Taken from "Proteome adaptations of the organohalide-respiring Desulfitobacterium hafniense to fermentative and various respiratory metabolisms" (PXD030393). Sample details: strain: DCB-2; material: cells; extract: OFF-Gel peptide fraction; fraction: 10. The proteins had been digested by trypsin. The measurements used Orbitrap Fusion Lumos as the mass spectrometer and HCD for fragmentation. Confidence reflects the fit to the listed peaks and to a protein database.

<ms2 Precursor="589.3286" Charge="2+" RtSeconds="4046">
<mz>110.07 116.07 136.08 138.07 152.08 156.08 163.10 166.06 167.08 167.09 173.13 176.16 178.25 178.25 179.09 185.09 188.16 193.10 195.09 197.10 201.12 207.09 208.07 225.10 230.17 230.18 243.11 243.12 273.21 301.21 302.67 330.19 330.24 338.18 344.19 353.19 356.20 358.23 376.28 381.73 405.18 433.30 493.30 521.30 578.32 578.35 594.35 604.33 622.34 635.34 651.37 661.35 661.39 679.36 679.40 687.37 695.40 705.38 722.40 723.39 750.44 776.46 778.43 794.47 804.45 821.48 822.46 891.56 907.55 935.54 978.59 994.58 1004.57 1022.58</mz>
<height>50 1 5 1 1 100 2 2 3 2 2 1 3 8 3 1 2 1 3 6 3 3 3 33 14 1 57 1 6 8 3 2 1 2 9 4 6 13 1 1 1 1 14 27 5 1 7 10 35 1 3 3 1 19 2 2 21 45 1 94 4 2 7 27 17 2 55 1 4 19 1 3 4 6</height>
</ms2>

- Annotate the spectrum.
  y1 +H 156.08 | y2 +S 243.11 | y3 +I 356.20 | b1 +[+229.1629]-A 301.21 | b2 +G 358.23 | b3 +Y 521.30 | b4 +T 622.34 | b5 +T 723.39 | b6 +V 822.46 | b7 +I 935.54 | b8 +S 1022.58 | y1-H2O 138.07 | y2-H2O 225.10 | y3-H2O 338.18 | b4-H2O 604.33 | b5-H2O 705.38 | b6-H2O 804.45 | b8-H2O 1004.57 | a1 273.21 | a2 330.24 | a3 493.30 | a4 594.35 | a5 695.40 | a6 794.47 | a7 907.55 | a8 994.58 | int. TV-CO 173.13 | int. TV 201.12 | imm. H 110.07 | imm. Y 136.08 | tag ion 230.17

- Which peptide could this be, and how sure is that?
  [+229.1629]-AGYTTVISH (0.99)

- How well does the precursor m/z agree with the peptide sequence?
  The calculated m/z is 589.3244, so the error is +7.2 ppm.

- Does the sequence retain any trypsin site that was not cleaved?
  Missed cleavages: none.